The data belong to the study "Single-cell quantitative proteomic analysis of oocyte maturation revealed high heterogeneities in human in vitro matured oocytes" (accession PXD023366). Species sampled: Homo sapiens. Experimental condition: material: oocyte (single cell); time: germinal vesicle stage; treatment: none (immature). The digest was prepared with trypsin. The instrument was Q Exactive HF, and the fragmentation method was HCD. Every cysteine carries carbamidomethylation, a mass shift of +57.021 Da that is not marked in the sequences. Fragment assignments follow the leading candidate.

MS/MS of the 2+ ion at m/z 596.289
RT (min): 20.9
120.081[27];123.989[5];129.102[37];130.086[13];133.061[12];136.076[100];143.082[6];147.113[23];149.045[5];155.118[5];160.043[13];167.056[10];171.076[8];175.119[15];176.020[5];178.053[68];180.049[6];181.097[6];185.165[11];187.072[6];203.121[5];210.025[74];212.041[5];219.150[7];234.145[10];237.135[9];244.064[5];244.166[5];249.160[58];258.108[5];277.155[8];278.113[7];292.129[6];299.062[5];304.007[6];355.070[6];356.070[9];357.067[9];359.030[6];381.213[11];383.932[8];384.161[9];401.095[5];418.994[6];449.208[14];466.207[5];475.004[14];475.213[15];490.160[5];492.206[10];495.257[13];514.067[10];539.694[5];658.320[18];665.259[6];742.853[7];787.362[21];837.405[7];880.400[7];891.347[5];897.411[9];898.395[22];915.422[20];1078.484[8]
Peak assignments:
147.113 → y1+ +K
234.145 → y2+ +S
381.213 → y3+ +F
495.257 → y4+ +N
658.320 → y5+ +Y
787.362 → y6+ +E
915.422 → y7+ +Q
1078.484 → y8+ +Y
277.155 → b2+ +LY
129.102 → y1-H2O+
130.086 → y1-NH3+
897.411 → y7-H2O+
898.395 → y7-NH3+
449.208 → y7-H2O++
249.160 → a2+
258.108 → internal QE
278.113 → internal YN
292.129 → internal YQ
120.081 → imm(F)
136.076 → imm(Y)
Best candidate: LYQEYNFSK
Reliability: very high
Modifications: none; Chemical formula: C56H78N12O17; Calculated monoisotopic mass: 1190.5608 Da; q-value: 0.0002; Source protein: E3 ubiquitin-protein ligase CCNB1IP1 (CCNB1IP1, Q9NPC3); Protein positions: 105-113; Precursor neutral mass: 1190.563 Da; Stretches of unproven order: none